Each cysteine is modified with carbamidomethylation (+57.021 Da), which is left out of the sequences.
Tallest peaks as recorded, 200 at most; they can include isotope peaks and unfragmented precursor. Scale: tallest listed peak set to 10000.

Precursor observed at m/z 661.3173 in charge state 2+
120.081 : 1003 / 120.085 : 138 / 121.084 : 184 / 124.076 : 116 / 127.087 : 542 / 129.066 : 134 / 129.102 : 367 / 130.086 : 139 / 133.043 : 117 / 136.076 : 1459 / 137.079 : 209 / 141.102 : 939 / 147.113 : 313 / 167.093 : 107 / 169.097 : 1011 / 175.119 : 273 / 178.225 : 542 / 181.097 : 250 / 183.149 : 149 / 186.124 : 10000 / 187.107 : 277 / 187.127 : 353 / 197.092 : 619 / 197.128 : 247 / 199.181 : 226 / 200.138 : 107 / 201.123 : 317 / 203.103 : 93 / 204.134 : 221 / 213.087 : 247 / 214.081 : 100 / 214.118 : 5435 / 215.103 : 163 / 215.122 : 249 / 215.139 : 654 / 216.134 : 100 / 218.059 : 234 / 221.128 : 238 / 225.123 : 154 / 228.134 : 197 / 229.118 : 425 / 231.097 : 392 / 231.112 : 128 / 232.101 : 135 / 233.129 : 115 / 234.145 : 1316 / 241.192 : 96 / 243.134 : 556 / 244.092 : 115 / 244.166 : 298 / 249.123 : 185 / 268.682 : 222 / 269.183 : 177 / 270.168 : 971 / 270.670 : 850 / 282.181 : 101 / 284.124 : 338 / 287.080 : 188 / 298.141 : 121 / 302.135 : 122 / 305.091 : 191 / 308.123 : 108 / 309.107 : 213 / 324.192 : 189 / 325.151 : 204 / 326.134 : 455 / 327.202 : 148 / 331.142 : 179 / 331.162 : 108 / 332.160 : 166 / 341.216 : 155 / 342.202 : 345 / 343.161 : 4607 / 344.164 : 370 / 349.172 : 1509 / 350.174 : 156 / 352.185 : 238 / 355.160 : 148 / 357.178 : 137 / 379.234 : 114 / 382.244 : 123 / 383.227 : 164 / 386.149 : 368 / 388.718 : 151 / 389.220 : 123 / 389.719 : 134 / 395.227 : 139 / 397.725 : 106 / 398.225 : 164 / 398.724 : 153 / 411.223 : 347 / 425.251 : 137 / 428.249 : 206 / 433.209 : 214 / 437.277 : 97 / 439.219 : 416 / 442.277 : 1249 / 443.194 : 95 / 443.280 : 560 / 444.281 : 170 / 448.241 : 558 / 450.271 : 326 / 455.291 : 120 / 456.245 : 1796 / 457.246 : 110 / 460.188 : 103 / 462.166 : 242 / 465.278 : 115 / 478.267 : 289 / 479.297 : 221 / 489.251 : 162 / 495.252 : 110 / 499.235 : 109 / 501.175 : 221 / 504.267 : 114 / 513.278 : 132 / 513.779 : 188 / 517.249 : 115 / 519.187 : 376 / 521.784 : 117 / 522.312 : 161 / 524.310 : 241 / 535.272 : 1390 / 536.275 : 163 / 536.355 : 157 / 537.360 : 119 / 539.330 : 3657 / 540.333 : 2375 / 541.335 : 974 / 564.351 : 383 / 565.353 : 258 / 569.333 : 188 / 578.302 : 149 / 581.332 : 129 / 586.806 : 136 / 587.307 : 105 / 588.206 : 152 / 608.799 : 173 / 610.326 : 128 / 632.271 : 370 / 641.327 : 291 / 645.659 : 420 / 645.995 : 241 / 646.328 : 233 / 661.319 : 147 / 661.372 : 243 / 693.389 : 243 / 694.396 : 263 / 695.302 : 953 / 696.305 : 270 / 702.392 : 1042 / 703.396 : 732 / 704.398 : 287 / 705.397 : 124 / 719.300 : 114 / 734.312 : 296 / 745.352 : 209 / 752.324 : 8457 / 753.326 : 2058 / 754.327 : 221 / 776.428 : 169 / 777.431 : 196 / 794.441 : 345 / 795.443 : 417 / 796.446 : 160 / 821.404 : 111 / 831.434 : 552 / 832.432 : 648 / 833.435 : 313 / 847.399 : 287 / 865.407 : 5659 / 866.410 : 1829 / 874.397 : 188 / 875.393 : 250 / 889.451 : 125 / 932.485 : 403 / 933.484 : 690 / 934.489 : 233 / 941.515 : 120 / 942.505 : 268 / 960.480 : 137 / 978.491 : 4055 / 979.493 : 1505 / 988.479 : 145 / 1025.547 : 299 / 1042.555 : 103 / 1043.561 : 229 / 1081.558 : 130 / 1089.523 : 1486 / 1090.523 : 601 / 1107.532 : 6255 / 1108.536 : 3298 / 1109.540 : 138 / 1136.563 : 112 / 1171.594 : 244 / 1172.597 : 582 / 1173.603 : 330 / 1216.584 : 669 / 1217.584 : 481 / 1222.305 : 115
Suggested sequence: NVELLGCSVDSK as its M+1 isotope
Est. probability: 0.90
Mods: only the fixed ones
Order taken from the database: N1-V2
Peaks accounted for: 129.102 is y1-H2O | 130.086 is y1-NH3 | 133.043 is immonium C(cam) | 147.113 is y1 | 169.097 is int SV-H2O | 186.124 is a2 | 187.107 is int SV | 187.127 is a2 M+1 | 197.092 is b2-NH3 | 201.123 is int VE-CO | 214.118 is b2 | 215.103 is int VD | 215.122 is b2 M+1 | 215.139 is int EL-CO | 216.134 is y2-H2O | 218.059 is int GC | 225.123 is int EL-H2O | 229.118 is int VE | 234.145 is y2 | 243.134 is int EL | 284.124 is int SVD-H2O | 287.080 is int GCS-H2O | 302.135 is int SVD | 305.091 is int GCS | 324.192 is int VEL-H2O | 325.151 is b3-H2O | 326.134 is b3-NH3 | 331.142 is int LGC | 331.162 is y3-H2O | 342.202 is int VEL | 343.161 is b3 | 344.164 is b3 M+1 | 349.172 is y3 | 350.174 is y3 M+1 | 428.249 is a4 | 433.209 is y8^2 | 439.219 is b4-NH3 | 448.241 is y4 | 455.291 is int VELL | 456.245 is b4 | 457.246 is b4 M+1 | 462.166 is int CSVD | 535.272 is y5 | 536.275 is y5 M+1 | 541.335 is a5 | 569.333 is b5 | 695.302 is y6 | 696.305 is y6 M+1 | 734.312 is y7-H2O | 752.324 is y7 | 753.326 is y7 M+1 | 754.327 is y7 M+2 | 847.399 is y8-H2O | 865.407 is y8 | 866.410 is y8 M+1 | 960.480 is y9-H2O | 978.491 is y9 | 979.493 is y9 M+1 | 1089.523 is y10-H2O | 1090.523 is y10-H2O M+1 | 1107.532 is y10 | 1108.536 is y10 M+1 | 1109.540 is y10 M+2

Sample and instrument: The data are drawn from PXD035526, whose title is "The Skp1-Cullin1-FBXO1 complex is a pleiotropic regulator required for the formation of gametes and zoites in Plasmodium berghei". The sample derives from Plasmodium berghei anka. The study examines the role of the SKP1/Cullin1/FBXO1 E3 ubiquitin ligase complex across Plasmodium berghei development. These runs are anti-HA co-immunoprecipitations of HA-tagged complex components (for example RBX1, SKP1, FBXO1, FBXL2, CDPK1) from purified gametocytes or ookinetes, compared with untagged wild-type controls, to identify interacting proteins. The sample: strain: ANKA; extract: anti-HA co-immunoprecipitation.